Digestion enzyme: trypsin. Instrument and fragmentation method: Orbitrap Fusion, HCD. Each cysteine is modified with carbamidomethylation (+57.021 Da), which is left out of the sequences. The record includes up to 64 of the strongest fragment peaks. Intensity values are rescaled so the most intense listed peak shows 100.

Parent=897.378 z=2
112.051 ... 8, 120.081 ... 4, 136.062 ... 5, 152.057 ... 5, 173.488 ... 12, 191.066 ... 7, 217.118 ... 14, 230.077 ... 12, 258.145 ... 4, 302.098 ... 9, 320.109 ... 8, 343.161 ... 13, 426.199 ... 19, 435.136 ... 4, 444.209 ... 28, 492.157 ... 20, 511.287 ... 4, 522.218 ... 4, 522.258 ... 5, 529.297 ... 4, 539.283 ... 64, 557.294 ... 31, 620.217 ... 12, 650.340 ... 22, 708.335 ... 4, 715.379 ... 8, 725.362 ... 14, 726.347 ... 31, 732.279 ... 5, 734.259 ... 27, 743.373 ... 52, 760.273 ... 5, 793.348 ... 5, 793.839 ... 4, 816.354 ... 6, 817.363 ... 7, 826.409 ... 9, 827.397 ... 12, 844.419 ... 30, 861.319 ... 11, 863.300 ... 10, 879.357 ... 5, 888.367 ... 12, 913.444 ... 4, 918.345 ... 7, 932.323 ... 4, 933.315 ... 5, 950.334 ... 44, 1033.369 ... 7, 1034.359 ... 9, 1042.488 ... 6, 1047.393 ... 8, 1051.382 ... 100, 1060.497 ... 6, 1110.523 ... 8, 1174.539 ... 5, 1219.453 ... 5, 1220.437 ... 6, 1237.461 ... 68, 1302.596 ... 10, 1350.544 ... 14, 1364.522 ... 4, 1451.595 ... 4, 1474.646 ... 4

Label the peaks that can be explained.
191.07	y2
320.11	y3
435.14	y4
492.16	y5
620.22	y6
734.26	y7
863.30	y8
950.33	y9
1051.38	y10
1237.46	y11
1350.54	y12
1451.60	y13
230.08	b2
343.16	b3
444.21	b4
557.29	b5
743.37	b6
844.42	b7
1060.50	b9
1174.54	b10
1302.60	b11
1474.65	b13
302.10	y3-18
932.32	y9-18
933.32	y9-17
1033.37	y10-18
1034.36	y10-17
1219.45	y11-18
1220.44	y11-17
426.20	b4-18
539.28	b5-18
725.36	b6-18
726.35	b6-17
826.41	b7-18
827.40	b7-17
913.44	b8-18
1042.49	b9-18
529.30	a5
715.38	a6
888.37	precursor-18^2+

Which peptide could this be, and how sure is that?
DNLTLWTSENQGDEGD (prob. 0.99)

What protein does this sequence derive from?
14-3-3 protein beta/alpha (YWHAB, P31946), residues 225 to 240.

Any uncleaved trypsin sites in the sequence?
No missed cleavages.

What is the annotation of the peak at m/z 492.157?
That peak, m/z 492.157, is y5: the last 5 residues (GDEGD), charge 1+.

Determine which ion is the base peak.
The ion at m/z 1051.382 is y10, corresponding to the last 10 residues (TSENQGDEGD), charge 1+.